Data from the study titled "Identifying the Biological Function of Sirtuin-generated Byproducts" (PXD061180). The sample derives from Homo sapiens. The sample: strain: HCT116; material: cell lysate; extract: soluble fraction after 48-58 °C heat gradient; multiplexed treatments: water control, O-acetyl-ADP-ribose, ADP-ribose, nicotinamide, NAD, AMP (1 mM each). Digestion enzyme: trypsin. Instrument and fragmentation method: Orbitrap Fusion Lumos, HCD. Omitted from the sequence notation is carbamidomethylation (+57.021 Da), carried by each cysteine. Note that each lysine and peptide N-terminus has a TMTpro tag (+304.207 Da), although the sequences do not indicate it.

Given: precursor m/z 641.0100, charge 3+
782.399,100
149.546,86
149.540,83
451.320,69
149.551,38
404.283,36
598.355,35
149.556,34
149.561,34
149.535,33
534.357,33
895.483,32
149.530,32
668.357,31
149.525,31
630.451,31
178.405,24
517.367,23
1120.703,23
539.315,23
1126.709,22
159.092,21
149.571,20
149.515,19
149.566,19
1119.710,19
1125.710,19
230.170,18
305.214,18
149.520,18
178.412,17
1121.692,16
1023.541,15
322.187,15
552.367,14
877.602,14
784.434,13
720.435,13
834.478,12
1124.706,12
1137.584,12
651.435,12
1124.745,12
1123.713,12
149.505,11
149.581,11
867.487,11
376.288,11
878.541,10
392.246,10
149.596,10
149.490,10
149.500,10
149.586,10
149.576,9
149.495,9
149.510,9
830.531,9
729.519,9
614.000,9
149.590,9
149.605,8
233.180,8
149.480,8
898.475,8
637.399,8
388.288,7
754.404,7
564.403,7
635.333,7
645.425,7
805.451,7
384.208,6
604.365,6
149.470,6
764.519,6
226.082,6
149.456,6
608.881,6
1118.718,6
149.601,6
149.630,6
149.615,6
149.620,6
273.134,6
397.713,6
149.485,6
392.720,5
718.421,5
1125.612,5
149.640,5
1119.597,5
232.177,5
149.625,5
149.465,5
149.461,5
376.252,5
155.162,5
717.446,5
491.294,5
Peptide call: SFENIQNWM[Oxidation]K
Match probability: 99%
PTMs: oxidation on M9; Formula: C74[13C]14H135N17[15N]4O24S; Explained intensity: 30%; Bonds covered: 9 of 9; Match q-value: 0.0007; Protein match: Ras-related protein Rab-13 (RAB13, P51153); Organism: Homo sapiens; Precursor neutral mass: 1920.008 Da
Peaks accounted for:
| m/z | ion |
|---|---|
| 451.320 | y1 |
| 598.355 | y2 |
| 784.434 | y3 |
| 392.720 | y3^2 |
| 898.475 | y4 |
| 392.246 | b1 |
| 539.315 | b2 |
| 668.357 | b3 |
| 782.399 | b4 |
| 895.483 | b5 |
| 1023.541 | b6 |
| 1137.584 | b7 |
| 534.357 | y2-64 |
| 720.435 | y3-64 |
| 384.208 | y3-17^2 |
| 834.478 | y4-64 |
| 754.404 | a4 |
| 867.487 | a5 |
| 635.333 | parent-17^3 |
| 159.092 | immonium W |
| 305.214 | intact tag |